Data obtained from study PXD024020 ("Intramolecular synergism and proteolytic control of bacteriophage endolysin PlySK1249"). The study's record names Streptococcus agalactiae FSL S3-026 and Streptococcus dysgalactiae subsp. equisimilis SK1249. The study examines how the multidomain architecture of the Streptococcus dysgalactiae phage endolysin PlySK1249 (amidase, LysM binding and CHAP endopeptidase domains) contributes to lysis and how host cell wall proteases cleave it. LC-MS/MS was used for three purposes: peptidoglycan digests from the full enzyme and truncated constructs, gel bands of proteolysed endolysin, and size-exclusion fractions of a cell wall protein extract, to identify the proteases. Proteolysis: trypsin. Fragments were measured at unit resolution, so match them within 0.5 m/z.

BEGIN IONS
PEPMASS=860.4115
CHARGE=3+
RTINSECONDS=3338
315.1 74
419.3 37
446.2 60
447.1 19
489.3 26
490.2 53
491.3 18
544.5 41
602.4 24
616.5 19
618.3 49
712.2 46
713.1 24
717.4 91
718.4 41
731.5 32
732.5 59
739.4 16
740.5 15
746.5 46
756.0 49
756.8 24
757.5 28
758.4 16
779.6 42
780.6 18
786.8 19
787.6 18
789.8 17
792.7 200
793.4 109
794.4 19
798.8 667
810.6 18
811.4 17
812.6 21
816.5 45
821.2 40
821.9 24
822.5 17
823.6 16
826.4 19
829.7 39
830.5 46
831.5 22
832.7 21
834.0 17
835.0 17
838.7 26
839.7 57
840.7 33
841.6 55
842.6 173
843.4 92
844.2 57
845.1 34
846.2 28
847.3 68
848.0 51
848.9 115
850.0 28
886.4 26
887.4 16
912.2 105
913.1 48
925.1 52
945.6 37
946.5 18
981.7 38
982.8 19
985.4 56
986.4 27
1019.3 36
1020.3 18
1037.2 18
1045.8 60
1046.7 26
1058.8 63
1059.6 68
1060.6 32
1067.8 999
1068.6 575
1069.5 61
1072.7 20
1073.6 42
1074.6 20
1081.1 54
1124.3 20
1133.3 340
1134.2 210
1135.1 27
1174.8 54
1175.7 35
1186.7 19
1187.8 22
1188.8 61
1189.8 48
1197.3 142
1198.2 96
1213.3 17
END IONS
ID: SVQMPTLEDDGKGNM[+15.9949]TQIQAPFR
Match confidence: high
Also possible: none
PTMs: oxidation on M15
Theoretical neutral mass: 2578.2156 Da
Precursor mass error: -1.1 ppm
Share of listed intensity explained: 44%
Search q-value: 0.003
Measured neutral mass: 2578.213 Da
Order not shown by the fragments: S1-V2, P5-L7, G11-Q17, P21-R23
Peak annotations:
- 315.1: b3
- 419.3: y3
- 446.2: b4
- 447.1: b4 iso1
- 490.2: y4
- 491.3: y4 iso1
- 618.3: y5
- 731.5: y6
- 732.5: y13 2+
- 757.5: b7
- 758.4: b7 iso1
- 798.8: y21 3+
- 842.6: y7-NH3
- 843.4: y7-NH3 iso1
- 886.4: b8
- 887.4: b8 iso1
- 912.2: y16 2+
- 1067.8: y19 2+
- 1133.3: y20 2+
- 1197.3: y21 2+